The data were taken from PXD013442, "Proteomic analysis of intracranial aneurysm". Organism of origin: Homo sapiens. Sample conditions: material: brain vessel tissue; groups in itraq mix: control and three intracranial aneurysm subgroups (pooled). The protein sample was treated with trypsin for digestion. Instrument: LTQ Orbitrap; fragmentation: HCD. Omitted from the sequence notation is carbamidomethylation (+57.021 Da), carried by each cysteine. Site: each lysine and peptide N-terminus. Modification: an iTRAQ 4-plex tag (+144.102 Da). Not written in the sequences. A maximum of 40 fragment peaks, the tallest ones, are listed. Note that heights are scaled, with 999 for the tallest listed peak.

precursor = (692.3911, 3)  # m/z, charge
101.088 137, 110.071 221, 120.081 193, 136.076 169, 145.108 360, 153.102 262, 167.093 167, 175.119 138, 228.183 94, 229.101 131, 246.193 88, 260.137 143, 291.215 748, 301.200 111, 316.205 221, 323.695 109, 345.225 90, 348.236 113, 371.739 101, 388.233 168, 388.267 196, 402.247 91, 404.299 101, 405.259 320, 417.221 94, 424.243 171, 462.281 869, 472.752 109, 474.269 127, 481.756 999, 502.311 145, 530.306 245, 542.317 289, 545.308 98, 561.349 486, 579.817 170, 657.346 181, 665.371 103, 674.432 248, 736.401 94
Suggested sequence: unidentified